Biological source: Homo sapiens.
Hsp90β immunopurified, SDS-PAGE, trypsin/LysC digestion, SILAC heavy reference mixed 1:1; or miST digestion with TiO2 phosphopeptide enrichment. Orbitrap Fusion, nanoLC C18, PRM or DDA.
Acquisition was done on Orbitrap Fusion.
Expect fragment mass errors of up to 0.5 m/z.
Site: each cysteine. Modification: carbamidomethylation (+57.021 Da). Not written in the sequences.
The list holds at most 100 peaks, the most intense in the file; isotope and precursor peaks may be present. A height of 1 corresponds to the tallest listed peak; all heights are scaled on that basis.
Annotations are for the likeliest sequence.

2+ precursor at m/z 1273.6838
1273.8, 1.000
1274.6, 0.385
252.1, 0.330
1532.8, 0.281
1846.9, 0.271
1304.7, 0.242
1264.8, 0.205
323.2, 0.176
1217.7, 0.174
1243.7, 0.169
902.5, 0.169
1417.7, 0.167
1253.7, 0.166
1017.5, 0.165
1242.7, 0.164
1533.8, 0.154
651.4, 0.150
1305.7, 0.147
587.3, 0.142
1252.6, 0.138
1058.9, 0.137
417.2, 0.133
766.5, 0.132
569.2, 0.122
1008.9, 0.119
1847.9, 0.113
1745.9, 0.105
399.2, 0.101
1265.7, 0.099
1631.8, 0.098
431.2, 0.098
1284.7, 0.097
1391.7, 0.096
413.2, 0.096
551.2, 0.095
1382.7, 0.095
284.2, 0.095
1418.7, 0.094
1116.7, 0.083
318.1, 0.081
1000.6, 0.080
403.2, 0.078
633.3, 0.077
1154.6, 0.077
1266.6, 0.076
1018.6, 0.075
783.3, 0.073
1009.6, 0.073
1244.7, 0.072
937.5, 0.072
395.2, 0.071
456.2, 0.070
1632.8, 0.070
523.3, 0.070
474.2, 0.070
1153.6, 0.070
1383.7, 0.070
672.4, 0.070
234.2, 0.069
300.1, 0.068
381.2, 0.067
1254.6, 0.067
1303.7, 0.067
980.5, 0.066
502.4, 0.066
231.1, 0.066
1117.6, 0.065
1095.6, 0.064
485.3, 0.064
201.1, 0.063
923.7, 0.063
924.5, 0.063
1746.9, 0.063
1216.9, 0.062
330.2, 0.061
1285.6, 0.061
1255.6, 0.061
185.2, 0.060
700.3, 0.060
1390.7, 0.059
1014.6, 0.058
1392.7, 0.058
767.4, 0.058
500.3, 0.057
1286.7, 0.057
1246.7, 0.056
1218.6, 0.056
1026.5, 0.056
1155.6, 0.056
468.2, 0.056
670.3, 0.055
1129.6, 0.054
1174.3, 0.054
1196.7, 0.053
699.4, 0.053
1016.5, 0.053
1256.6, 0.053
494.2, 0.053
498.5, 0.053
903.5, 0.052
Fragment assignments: b2 = 201.1, y2-H2O = 234.2, y2 = 252.1, b3-H2O = 284.2, y3 = 323.2, a4 = 403.2, b4-H2O = 413.2, b4 = 431.2, y5 = 523.3, b6-H2O = 569.2, b6 = 587.3, y6-H2O = 633.3, y6 = 651.4, a7 = 672.4, b7 = 700.3, y7 = 766.5, y7 13C = 767.4, b8-H2O = 783.3, y8 = 902.5, y8 13C = 903.5, y18(2+) = 980.5, y19(2+) = 1008.9, b10 = 1014.6, y9 = 1017.5, y9 13C = 1018.6, y20(2+) = 1058.9, y10 = 1116.7, y10 13C = 1117.6, b11 = 1129.6, b23(2+) = 1196.7, y11 = 1217.7, y11 13C = 1218.6, b12 = 1242.7, parent-H2O(2+) = 1264.8, y12 = 1304.7, y12 13C = 1305.7, y13 = 1417.7, y13 13C = 1418.7, y14 = 1532.8, y14 13C = 1533.8, y15 = 1631.8, y15 13C = 1632.8, y16 = 1745.9, y16 13C = 1746.9, y17 = 1846.9, y17 13C = 1847.9
Plausible peptides:
1. ISTEVGITNVDLSTVDK[Label:13C(6)15N(2)]DQSIAPK[Label:13C(6)15N(2)]	confident, 99%
Modified residues: a heavy SILAC label on K17 and a heavy SILAC label on K24
Precursor mass error: +2.9 ppm
Cleavages seen: 20 of 23
Order not fixed by the main ion series: I1-S2, T3-E4, S20-I21